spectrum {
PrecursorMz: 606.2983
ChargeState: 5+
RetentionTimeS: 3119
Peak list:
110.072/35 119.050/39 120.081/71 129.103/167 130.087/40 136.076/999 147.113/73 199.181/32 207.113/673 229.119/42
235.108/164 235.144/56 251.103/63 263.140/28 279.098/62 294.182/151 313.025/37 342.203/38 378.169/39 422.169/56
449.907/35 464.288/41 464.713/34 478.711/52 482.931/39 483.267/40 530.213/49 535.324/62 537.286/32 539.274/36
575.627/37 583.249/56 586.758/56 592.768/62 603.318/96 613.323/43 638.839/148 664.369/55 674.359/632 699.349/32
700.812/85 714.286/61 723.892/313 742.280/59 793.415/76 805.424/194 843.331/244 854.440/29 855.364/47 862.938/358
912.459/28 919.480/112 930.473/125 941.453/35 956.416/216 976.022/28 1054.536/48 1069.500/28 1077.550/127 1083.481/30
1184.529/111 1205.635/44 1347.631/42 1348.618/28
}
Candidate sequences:
1. AYTSEHQMELLDYVAAKFHEEAGIFK 0.99
Mods: none
Precursor mass error: +2.2 ppm
Bond coverage: 17 of 25
Protein: Meiotic recombination protein DMC1/LIM15 homolog (DMC1, Q14565)
Protein positions: 193-218
Order not shown by the fragments: A1-Y2, T3-E9, G23-I24
Marked peaks: 110.072 imm. H, 120.081 imm. F, 129.103 y1-H2O, 130.087 y1-NH3, 136.076 imm. Y, 147.113 y1, 207.113 a2, 229.119 int LD, 235.108 b2, 235.144 int YV-CO, 251.103 int DY-CO, 263.140 int YV, 279.098 int DY, 294.182 y2, 342.203 int LLD, 378.169 int DYV, 449.907 y12+++, 464.288 y4, 482.931 y13+++, 483.267 y13+++ iso1, 530.213 b9-H2O++, 535.324 y5, 537.286 y14+++, 539.274 y9++, 575.627 y15+++, 586.758 b10-H2O++, 603.318 y10++, 613.323 y16+++, 638.839 y11++, 664.369 y6, 674.359 y12++, 700.812 b12-H2O++, 723.892 y13++, 793.415 y7, 805.424 y14++, 862.938 y15++, 912.459 y8-H2O, 919.480 y16++, 930.473 y8, 976.022 y17++, 1205.635 y10

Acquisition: Sample origin: Homo sapiens. Protein digestion was performed with trypsin. Precursor fragmentation: HCD.